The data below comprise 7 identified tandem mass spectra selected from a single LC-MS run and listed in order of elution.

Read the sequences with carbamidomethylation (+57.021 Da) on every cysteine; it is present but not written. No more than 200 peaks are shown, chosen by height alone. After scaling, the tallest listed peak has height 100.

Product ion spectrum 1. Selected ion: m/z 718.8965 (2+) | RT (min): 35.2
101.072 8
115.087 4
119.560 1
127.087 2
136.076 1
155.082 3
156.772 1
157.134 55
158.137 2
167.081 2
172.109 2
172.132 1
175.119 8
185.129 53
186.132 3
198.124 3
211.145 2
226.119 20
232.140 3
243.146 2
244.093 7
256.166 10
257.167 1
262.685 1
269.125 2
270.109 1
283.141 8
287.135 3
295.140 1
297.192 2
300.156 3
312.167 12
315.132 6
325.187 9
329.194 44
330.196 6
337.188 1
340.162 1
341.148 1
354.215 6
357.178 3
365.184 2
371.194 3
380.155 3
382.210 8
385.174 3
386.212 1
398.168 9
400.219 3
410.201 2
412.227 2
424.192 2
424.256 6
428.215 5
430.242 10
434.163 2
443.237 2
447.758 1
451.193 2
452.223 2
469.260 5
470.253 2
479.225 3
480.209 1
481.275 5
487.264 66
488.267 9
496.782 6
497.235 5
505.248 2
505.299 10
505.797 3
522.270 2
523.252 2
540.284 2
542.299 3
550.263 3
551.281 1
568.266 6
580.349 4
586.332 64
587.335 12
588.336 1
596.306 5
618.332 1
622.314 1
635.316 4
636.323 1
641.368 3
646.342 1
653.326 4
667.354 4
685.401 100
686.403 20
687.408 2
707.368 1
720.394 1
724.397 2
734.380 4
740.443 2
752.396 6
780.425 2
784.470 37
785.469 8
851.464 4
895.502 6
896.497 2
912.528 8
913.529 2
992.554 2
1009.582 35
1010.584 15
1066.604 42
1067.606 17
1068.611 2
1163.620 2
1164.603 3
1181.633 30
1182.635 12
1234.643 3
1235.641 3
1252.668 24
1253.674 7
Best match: ALADGPQVVVGTPGR, 99%
Modified residues: none
Matched intensity: 87%
Fragment assignments: 175.119 (y1+), 232.140 (y2+), 329.194 (y3+), 430.242 (y4+), 487.264 (y5+), 586.332 (y6+), 685.401 (y7+), 784.470 (y8+), 912.528 (y9+), 1009.582 (y10+), 505.299 (y10++), 1066.604 (y11+), 1181.633 (y12+), 1252.668 (y13+), 185.129 (b2+), 256.166 (b3+), 371.194 (b4+), 428.215 (b5+), 653.326 (b7+), 752.396 (b8+), 851.464 (b9+), 312.167 (y3-NH3+), 412.227 (y4-H2O+), 895.502 (y9-NH3+), 447.758 (y9-H2O++), 992.554 (y10-NH3+), 496.782 (y10-NH3++), 1163.620 (y12-H2O+), 1164.603 (y12-NH3+), 410.201 (b5-H2O+), 635.316 (b7-H2O+), 734.380 (b8-H2O+), 157.134 (a2+), 400.219 (a5+), 724.397 (a8+), 127.087 (int GP-CO), 155.082 (int GP), 198.124 (int PQ-CO), 226.119 (int PQ), 244.093 (int ADG), 270.109 (int DGP), 283.141 (int GPQ), 300.156 (int LAD), 325.187 (int PQV), 341.148 (int ADGP), 357.178 (int LADG), 382.210 (int GPQV), 398.168 (int DGPQ), 424.256 (int PQVV), 580.349 (int PQVVVG), 101.072 (Q immonium), 158.137 (a2+ M+1), 186.132 (b2+ M+1), 257.167 (b3+ M+1), 330.196 (y3+ M+1), 488.267 (y5+ M+1), 505.797 (y10++ M+1), 587.335 (y6+ M+1), 588.336 (y6+ M+2), 636.323 (b7-H2O+ M+1), 686.403 (y7+ M+1), 687.408 (y7+ M+2), 785.469 (y8+ M+1), 913.529 (y9+ M+1), 1010.584 (y10+ M+1), 1067.606 (y11+ M+1), 1068.611 (y11+ M+2), 1182.635 (y12+ M+1), 1253.674 (y13+ M+1)

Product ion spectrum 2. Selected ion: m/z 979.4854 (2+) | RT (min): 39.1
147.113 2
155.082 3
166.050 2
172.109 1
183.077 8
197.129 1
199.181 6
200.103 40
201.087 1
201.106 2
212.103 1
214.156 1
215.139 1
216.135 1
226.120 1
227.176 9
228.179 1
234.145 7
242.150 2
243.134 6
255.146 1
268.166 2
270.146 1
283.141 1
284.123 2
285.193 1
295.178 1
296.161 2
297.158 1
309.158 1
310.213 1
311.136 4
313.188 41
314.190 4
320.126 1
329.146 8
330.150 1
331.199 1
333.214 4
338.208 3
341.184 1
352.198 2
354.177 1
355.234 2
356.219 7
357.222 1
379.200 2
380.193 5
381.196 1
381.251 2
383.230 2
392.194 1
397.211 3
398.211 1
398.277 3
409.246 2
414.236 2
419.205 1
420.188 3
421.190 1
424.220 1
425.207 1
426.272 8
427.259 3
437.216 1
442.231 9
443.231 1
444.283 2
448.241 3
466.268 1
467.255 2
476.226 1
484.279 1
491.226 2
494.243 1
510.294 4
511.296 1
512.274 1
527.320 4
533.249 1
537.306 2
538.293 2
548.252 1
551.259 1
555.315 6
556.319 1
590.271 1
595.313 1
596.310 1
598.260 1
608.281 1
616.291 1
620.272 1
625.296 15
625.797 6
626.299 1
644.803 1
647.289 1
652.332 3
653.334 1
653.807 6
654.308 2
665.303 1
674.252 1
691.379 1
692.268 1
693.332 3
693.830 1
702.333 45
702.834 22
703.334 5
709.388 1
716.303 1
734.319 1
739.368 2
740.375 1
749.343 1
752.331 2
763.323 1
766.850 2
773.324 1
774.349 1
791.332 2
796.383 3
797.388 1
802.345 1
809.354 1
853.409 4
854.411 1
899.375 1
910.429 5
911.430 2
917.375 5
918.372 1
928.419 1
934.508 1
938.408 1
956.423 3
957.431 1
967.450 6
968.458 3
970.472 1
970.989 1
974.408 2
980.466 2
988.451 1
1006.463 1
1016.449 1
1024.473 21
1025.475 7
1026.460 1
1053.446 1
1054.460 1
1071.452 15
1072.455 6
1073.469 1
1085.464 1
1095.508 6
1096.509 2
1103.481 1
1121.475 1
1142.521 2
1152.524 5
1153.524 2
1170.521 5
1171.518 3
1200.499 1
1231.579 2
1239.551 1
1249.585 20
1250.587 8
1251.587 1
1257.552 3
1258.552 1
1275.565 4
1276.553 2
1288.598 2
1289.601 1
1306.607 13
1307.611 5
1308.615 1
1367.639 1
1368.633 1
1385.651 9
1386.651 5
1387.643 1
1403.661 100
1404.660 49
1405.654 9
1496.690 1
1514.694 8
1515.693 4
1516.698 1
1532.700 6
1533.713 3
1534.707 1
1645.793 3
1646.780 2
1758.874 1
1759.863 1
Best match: AQLLEPGPGAGGGGGSGFDVSK, 99%
Modified residues: none
Matched intensity: 80%
Fragment assignments: 147.113 (y1+), 234.145 (y2+), 333.214 (y3+), 448.241 (y4+), 595.313 (y5+), 652.332 (y6+), 739.368 (y7+), 796.383 (y8+), 853.409 (y9+), 910.429 (y10+), 967.450 (y11+), 1024.473 (y12+), 1095.508 (y13+), 1152.524 (y14+), 1249.585 (y15+), 625.296 (y15++), 1306.607 (y16+), 653.807 (y16++), 1403.661 (y17+), 702.333 (y17++), 1532.700 (y18+), 766.850 (y18++), 1645.793 (y19+), 1758.874 (y20+), 200.103 (b2+), 313.188 (b3+), 426.272 (b4+), 555.315 (b5+), 709.388 (b7+), 934.508 (b10+), 216.135 (y2-H2O+), 1006.463 (y12-H2O+), 1231.579 (y15-H2O+), 616.291 (y15-H2O++), 1288.598 (y16-H2O+), 644.803 (y16-H2O++), 1385.651 (y17-H2O+), 693.332 (y17-H2O++), 1514.694 (y18-H2O+), 183.077 (b2-NH3+), 295.178 (b3-H2O+), 296.161 (b3-NH3+), 409.246 (b4-NH3+), 537.306 (b5-H2O+), 538.293 (b5-NH3+), 691.379 (b7-H2O+), 172.109 (a2+), 285.193 (a3+), 398.277 (a4+), 527.320 (a5+), 155.082 (int PG), 199.181 (int LL-CO), 212.103 (int GPG), 214.156 (int QL-CO), 215.139 (int LE-CO), 226.120 (int PGA), 227.176 (int LL), 242.150 (int QL), 243.134 (int LE), 283.141 (int GPGA), 284.123 (int EPG), 309.158 (int PGPG), 320.126 (int GFD), 338.208 (int LLE-H2O), 355.234 (int QLL), 356.219 (int LLE), 380.193 (int PGPGA), 397.211 (int LEPG), 437.216 (int PGPGAG), 484.279 (int QLLE), 201.106 (b2+ M+1), 228.179 (int LL M+1), 314.190 (b3+ M+1), 357.222 (int LLE M+1), 381.196 (int PGPGA M+1), 398.211 (int LEPG M+1), 556.319 (b5+ M+1), 625.797 (y15++ M+1), 626.299 (y15++ M+2), 653.334 (y6+ M+1), 654.308 (y16++ M+1), 693.830 (y17-H2O++ M+1), 702.834 (y17++ M+1), 703.334 (y17++ M+2), 740.375 (y7+ M+1), 797.388 (y8+ M+1), 854.411 (y9+ M+1), 911.430 (y10+ M+1), 968.458 (y11+ M+1), 1025.475 (y12+ M+1), 1096.509 (y13+ M+1), 1153.524 (y14+ M+1), 1250.587 (y15+ M+1), 1251.587 (y15+ M+2), 1289.601 (y16-H2O+ M+1), 1307.611 (y16+ M+1), 1308.615 (y16+ M+2), 1386.651 (y17-H2O+ M+1), 1387.643 (y17-H2O+ M+2), 1404.660 (y17+ M+1), 1405.654 (y17+ M+2), 1515.693 (y18-H2O+ M+1), 1516.698 (y18-H2O+ M+2), 1533.713 (y18+ M+1), 1534.707 (y18+ M+2), 1759.863 (y20+ M+1)

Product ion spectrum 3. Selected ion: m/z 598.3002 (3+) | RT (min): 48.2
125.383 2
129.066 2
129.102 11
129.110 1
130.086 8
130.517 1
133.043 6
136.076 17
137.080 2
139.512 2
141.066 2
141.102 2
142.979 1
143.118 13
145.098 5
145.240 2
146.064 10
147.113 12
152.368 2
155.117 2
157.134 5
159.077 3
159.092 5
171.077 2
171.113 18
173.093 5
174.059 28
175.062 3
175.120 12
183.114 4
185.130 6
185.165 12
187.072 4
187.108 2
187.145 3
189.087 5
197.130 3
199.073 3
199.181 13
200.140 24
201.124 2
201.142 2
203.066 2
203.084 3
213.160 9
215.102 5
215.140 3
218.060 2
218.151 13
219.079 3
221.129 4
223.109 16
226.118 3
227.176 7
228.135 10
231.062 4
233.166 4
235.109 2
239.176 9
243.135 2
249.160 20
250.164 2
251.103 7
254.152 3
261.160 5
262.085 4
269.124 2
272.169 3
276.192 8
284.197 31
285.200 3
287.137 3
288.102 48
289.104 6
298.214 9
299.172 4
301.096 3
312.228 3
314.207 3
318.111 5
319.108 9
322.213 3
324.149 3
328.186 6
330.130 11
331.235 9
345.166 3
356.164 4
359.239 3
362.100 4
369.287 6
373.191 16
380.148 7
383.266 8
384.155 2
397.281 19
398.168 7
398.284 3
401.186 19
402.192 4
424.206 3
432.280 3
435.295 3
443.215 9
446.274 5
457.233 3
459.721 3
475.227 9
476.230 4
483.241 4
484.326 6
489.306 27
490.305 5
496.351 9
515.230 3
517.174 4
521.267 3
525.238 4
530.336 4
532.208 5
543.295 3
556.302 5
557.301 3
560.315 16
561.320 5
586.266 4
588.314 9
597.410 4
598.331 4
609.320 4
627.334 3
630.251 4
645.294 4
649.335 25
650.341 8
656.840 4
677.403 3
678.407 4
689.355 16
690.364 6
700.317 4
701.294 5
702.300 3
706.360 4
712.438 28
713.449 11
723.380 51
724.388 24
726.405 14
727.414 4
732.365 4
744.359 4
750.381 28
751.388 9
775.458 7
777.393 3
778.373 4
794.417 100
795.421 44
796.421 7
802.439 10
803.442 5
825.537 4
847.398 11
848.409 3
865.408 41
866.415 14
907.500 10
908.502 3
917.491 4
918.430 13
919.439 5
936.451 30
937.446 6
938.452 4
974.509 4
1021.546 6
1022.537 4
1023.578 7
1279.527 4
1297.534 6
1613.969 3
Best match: VAILVDDMADTCGTLAK, 99%
Modified residues: only the fixed ones
Matched intensity: 34%
Fragment assignments: 147.113 (y1+), 218.151 (y2+), 331.235 (y3+), 432.280 (y4+), 489.306 (y5+), 649.335 (y6+), 750.381 (y7+), 865.408 (y8+), 936.451 (y9+), 1297.534 (y12+), 171.113 (b2+), 284.197 (b3+), 397.281 (b4+), 496.351 (b5+), 726.405 (b7+), 129.102 (y1-H2O+), 130.086 (y1-NH3+), 200.140 (y2-H2O+), 201.124 (y2-NH3+), 314.207 (y3-NH3+), 732.365 (y7-H2O+), 424.206 (y8-H2O++), 918.430 (y9-H2O+), 459.721 (y9-H2O++), 525.238 (y10-H2O++), 1279.527 (y12-H2O+), 143.118 (a2+), 369.287 (a4+), 298.214 (int AIL), 301.096 (int TCG-H2O), 318.111 (int DMA), 319.108 (int TCG), 328.186 (int LVD), 330.130 (int VDD), 362.100 (int DDM), 443.215 (int LVDD), 133.043 (C(cam) immonium), 201.142 (y2-H2O+ M+1), 285.200 (b3+ M+1), 398.284 (b4+ M+1), 490.305 (y5+ M+1), 650.341 (y6+ M+1), 727.414 (b7+ M+1), 751.388 (y7+ M+1), 866.415 (y8+ M+1), 919.439 (y9-H2O+ M+1), 937.446 (y9+ M+1), 938.452 (y9+ M+2)

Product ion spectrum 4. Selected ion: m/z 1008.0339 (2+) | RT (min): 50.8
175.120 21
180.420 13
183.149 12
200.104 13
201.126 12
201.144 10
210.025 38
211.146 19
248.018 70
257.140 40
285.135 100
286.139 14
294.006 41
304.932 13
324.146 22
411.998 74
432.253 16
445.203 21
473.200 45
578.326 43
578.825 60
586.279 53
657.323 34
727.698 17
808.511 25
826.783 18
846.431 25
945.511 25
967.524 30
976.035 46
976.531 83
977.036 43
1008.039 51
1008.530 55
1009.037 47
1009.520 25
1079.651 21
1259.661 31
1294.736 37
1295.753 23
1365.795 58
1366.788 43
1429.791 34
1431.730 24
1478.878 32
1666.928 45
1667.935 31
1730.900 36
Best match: HFGMIAGGTGITPM(+15.99)LQVIR, 90%
Modified residues: oxidation on M14
Matched intensity: 50%
Fragment assignments: 175.120 (y1+), 1429.791 (y14+), 285.135 (b2+), 473.200 (b4+), 586.279 (b5+), 657.323 (b6+), 808.511 (y7-CH4SO+), 1365.795 (y14-CH4SO+), 1478.878 (y15-CH4SO+), 1666.928 (y17-CH4SO+), 324.146 (b3-H2O+), 257.140 (a2+), 445.203 (a4+), 976.035 (prec-CH4SO++), 1008.039 (prec++), 286.139 (b2+ M+1), 976.531 (prec-CH4SO++ M+1), 977.036 (prec-CH4SO++ M+2), 1366.788 (y14-CH4SO+ M+1), 1667.935 (y17-CH4SO+ M+1)

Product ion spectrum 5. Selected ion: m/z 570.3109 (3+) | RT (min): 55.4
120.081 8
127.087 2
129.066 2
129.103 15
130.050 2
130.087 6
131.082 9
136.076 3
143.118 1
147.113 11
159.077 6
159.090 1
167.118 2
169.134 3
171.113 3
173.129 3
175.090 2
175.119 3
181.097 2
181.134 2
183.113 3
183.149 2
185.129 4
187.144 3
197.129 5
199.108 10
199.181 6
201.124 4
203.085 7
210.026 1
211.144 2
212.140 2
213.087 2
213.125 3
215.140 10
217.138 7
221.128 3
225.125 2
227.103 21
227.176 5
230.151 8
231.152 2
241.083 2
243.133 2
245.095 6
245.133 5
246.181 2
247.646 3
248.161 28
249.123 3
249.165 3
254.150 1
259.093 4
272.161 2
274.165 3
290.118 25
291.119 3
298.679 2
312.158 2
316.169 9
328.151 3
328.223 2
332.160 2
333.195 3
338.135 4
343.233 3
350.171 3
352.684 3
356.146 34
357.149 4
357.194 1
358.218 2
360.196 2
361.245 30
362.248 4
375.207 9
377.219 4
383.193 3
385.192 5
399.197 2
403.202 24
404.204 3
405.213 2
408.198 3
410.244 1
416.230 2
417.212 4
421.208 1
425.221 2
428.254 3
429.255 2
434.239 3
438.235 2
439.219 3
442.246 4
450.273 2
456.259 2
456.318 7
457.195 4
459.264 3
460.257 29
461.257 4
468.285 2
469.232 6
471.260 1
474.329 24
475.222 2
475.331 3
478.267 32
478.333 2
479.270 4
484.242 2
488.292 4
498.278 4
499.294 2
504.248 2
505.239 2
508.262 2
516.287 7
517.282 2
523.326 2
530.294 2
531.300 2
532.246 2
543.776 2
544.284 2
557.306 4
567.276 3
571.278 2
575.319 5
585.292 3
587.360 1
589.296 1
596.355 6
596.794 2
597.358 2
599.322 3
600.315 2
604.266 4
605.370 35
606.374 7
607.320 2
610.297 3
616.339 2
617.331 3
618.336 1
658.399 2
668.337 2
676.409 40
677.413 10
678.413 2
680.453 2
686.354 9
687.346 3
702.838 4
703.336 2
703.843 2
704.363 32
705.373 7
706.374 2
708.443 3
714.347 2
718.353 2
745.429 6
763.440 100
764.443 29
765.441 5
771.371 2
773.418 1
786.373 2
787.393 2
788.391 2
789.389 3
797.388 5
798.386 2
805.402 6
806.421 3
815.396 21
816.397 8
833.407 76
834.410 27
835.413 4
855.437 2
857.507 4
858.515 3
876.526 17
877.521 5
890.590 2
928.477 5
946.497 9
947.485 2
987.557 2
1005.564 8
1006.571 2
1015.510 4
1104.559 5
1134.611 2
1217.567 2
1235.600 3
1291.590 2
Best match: KTFTPEEISAMILTK, 99%
Modified residues: none
Matched intensity: 79%
Fragment assignments: 147.113 (y1+), 248.161 (y2+), 361.245 (y3+), 474.329 (y4+), 605.370 (y5+), 676.409 (y6+), 763.440 (y7+), 876.526 (y8+), 1005.564 (y9+), 1134.611 (y10+), 616.339 (y11++), 230.151 (b2+), 377.219 (b3+), 478.267 (b4+), 575.319 (b5+), 704.363 (b6+), 352.684 (b6++), 833.407 (b7+), 946.497 (b8+), 1104.559 (b10+), 1235.600 (b11+), 129.103 (y1-H2O+), 130.087 (y1-NH3+), 343.233 (y3-H2O+), 456.318 (y4-H2O+), 587.360 (y5-H2O+), 658.399 (y6-H2O+), 745.429 (y7-H2O+), 987.557 (y9-H2O+), 212.140 (b2-H2O+), 213.125 (b2-NH3+), 360.196 (b3-NH3+), 460.257 (b4-H2O+), 557.306 (b5-H2O+), 686.354 (b6-H2O+), 815.396 (b7-H2O+), 408.198 (b7-H2O++), 928.477 (b8-H2O+), 1015.510 (b9-H2O+), 508.262 (b9-H2O++), 543.776 (b10-H2O++), 450.273 (a4+), 131.082 (int SA-CO), 159.077 (int SA), 171.113 (int TP-CO), 173.129 (int IS-CO), 175.090 (int AM-CO), 181.097 (int TP-H2O), 183.113 (int IS-H2O), 187.144 (int LT-CO), 197.129 (int LT-H2O), 199.108 (int TP), 199.181 (int IL-CO), 201.124 (int IS), 203.085 (int AM), 215.140 (int LT), 217.138 (int MI-CO), 221.128 (int TF-CO), 225.125 (int EI-H2O), 227.103 (int PE), 227.176 (int IL), 241.083 (int EE-H2O), 243.133 (int EI), 245.133 (int MI), 249.123 (int TF), 254.150 (int ISA-H2O), 259.093 (int EE), 272.161 (int ISA), 290.118 (int SAM), 316.169 (int AMI), 328.151 (int TPE), 328.223 (int ILT), 332.160 (int TFT-H2O), 338.135 (int PEE-H2O), 350.171 (int TFT), 356.146 (int PEE), 358.218 (int MIL), 403.202 (int ISAM), 429.255 (int AMIL), 457.195 (int TPEE), 459.264 (int MILT), 469.232 (int PEEI), 475.222 (int FTPE), 120.081 (F immonium), 231.152 (b2+ M+1), 249.165 (y2+ M+1), 291.119 (int SAM M+1), 357.149 (int PEE M+1), 362.248 (y3+ M+1), 404.204 (int ISAM M+1), 461.257 (b4-H2O+ M+1), 475.331 (y4+ M+1), 479.270 (b4+ M+1), 606.374 (y5+ M+1), 677.413 (y6+ M+1), 678.413 (y6+ M+2), 764.443 (y7+ M+1), 765.441 (y7+ M+2), 816.397 (b7-H2O+ M+1), 834.410 (b7+ M+1), 835.413 (b7+ M+2), 1006.571 (y9+ M+1)

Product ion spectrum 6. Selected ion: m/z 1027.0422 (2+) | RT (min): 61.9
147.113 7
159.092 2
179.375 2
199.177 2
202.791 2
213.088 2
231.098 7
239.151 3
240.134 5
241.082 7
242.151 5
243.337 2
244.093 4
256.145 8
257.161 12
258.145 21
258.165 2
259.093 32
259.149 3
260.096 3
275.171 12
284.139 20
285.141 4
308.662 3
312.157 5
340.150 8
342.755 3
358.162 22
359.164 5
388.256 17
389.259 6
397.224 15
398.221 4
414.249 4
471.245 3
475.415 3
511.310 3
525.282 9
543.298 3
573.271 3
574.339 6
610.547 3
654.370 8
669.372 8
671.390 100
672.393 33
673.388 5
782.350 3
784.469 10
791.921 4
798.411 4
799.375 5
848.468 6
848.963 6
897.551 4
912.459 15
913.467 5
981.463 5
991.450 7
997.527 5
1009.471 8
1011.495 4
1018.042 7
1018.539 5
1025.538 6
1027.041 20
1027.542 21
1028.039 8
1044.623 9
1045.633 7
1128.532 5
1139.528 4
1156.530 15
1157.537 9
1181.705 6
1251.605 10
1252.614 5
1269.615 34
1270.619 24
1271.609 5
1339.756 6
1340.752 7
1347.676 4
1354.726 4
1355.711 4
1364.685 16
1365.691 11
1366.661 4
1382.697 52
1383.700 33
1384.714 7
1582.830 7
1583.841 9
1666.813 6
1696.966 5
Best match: EEVINEGTHFLIPWLQK, 99%
Modified residues: none
Matched intensity: 84%
Fragment assignments: 147.113 (y1+), 275.171 (y2+), 388.256 (y3+), 574.339 (y4+), 671.390 (y5+), 784.469 (y6+), 897.551 (y7+), 1044.623 (y8+), 1339.756 (y11+), 1582.830 (y13+), 791.921 (y13++), 848.468 (y14++), 259.093 (b2+), 358.162 (b3+), 471.245 (b4+), 1009.471 (b9+), 1156.530 (b10+), 1269.615 (b11+), 1382.697 (b12+), 257.161 (y2-H2O+), 258.145 (y2-NH3+), 654.370 (y5-NH3+), 241.082 (b2-H2O+), 340.150 (b3-H2O+), 991.450 (b9-H2O+), 1251.605 (b11-H2O+), 1364.685 (b12-H2O+), 231.098 (a2+), 981.463 (a9+), 1128.532 (a10+), 1018.042 (prec-H2O++), 1027.041 (prec++), 242.151 (int LQ), 244.093 (int NE), 256.145 (int PW-CO), 284.139 (int PW), 397.224 (int IPW), 398.221 (int HFL), 525.282 (int PWLQ), 159.092 (W immonium), 258.165 (y2-H2O+ M+1), 259.149 (y2-NH3+ M+1), 260.096 (b2+ M+1), 285.141 (int PW M+1), 359.164 (b3+ M+1), 389.259 (y3+ M+1), 672.393 (y5+ M+1), 848.963 (y14++ M+1), 1018.539 (prec-H2O++ M+1), 1027.542 (prec++ M+1), 1028.039 (prec++ M+2), 1045.633 (y8+ M+1), 1157.537 (b10+ M+1), 1252.614 (b11-H2O+ M+1), 1270.619 (b11+ M+1), 1340.752 (y11+ M+1), 1365.691 (b12-H2O+ M+1), 1383.700 (b12+ M+1), 1384.714 (b12+ M+2), 1583.841 (y13+ M+1)

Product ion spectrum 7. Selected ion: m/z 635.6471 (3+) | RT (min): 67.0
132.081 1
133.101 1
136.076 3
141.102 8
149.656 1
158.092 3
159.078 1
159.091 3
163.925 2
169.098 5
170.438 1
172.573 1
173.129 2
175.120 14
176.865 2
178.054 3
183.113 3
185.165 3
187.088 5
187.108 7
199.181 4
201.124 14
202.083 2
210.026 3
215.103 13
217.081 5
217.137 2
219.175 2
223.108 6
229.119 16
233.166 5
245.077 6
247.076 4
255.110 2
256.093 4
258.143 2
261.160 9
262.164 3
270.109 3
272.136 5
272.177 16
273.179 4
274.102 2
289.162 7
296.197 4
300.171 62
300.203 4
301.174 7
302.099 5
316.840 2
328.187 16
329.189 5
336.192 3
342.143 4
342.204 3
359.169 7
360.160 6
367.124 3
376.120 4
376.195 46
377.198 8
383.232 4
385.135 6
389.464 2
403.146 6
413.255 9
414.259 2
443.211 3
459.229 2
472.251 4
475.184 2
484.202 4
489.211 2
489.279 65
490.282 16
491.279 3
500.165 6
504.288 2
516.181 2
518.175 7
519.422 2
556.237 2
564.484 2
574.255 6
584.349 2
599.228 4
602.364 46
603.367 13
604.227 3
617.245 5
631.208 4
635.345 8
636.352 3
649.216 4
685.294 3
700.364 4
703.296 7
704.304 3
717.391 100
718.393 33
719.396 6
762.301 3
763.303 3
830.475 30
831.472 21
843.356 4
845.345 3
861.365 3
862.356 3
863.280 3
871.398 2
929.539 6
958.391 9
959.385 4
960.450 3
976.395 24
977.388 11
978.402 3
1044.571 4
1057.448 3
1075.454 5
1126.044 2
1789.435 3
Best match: VDLMDEGTDVIDILSNR, 99%
Modified residues: none
Matched intensity: 67%
Fragment assignments: 175.120 (y1+), 289.162 (y2+), 376.195 (y3+), 489.279 (y4+), 602.364 (y5+), 717.391 (y6+), 830.475 (y7+), 929.539 (y8+), 1044.571 (y9+), 215.103 (b2+), 328.187 (b3+), 459.229 (b4+), 574.255 (b5+), 703.296 (b6+), 861.365 (b8+), 976.395 (b9+), 1075.454 (b10+), 158.092 (y1-NH3+), 272.136 (y2-NH3+), 359.169 (y3-NH3+), 472.251 (y4-NH3+), 584.349 (y5-H2O+), 700.364 (y6-NH3+), 685.294 (b6-H2O+), 843.356 (b8-H2O+), 958.391 (b9-H2O+), 1057.448 (b10-H2O+), 187.108 (a2+), 159.078 (int GT), 173.129 (int LS-CO), 183.113 (int LS-H2O), 201.124 (int LS), 202.083 (int SN), 217.081 (int TD), 229.119 (int DL), 245.077 (int DE), 247.076 (int MD), 256.093 (int GTD-H2O), 274.102 (int GTD), 302.099 (int DEG), 342.204 (int IDI), 360.160 (int DLM), 376.120 (int MDE), 403.146 (int DEGT), 443.211 (int DVID), 475.184 (int DLMD), 329.189 (b3+ M+1), 377.198 (y3+ M+1), 490.282 (y4+ M+1), 603.367 (y5+ M+1), 704.304 (b6+ M+1), 718.393 (y6+ M+1), 719.396 (y6+ M+2), 831.472 (y7+ M+1)

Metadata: The sample derives from Fusarium graminearum. The study characterises heat shock-induced stress granule-like structures in the wheat pathogen Fusarium graminearum, using purification followed by RNA-seq and proteomics. Proteins in the stress granule-enriched fraction were compared with whole-cell lysate under heat shock to find putative stress granule components, such as the mRNA export factor FgYra1. Stress granule-enriched fraction separated by SDS-PAGE; bands excised and trypsin digested; EASY-nLC-1000 with PepMap C18, 90 min gradient; Q Exactive, positive mode, data-dependent top-10 HCD. Recorded for this sample: extract: stress granule-enriched fraction. Digestion enzyme: trypsin. Which instrument? Q Exactive.